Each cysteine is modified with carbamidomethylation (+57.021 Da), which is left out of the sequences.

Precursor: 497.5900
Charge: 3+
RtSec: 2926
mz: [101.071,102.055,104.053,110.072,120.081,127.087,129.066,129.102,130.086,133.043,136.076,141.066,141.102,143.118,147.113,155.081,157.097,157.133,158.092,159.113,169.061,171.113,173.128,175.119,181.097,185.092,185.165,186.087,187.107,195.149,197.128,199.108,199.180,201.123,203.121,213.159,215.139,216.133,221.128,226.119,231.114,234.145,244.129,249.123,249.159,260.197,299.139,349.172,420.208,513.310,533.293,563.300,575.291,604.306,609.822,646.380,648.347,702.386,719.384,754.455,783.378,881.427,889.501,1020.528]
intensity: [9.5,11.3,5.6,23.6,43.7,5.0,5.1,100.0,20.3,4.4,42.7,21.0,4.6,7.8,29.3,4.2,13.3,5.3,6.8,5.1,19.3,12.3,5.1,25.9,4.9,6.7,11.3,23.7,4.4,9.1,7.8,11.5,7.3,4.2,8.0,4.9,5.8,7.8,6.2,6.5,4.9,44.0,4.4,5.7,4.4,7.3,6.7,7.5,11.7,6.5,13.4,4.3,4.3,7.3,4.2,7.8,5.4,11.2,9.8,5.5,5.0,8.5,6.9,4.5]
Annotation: [(147.113, "y1+ +K"), (234.145, "y2+ +S"), (349.172, "y3+ +D"), (420.208, "y4+ +A"), (533.293, "y5+ +L"), (646.380, "y6+ +L"), (889.501, "y8+ +DK"), (609.822, "y11++ +PTM"), (186.087, "b2+ +AN"), (129.102, "y1-H2O+"), (130.086, "y1-NH3+"), (216.133, "y2-H2O+"), (169.061, "b2-NH3+"), (158.092, "a2+"), (104.053, "immonium M")]
Proposed peptide: ANSPTMDKLLADSK
Confidence: almost certain, 99%
Calculated monoisotopic mass: 1489.7446 Da
Mass error: +2.4 ppm
Intensity explained: 40%
Observed mass: 1489.748 Da

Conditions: Organism: Homo sapiens. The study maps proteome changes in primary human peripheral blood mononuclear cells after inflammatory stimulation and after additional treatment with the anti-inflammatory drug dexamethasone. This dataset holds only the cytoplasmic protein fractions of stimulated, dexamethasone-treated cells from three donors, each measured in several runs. Recorded for this sample: material: peripheral blood mononuclear cells; treatment: inflammatory stimulation plus dexamethasone; extract: cytoplasmic proteins. Protease: trypsin. Precursor fragmentation: HCD.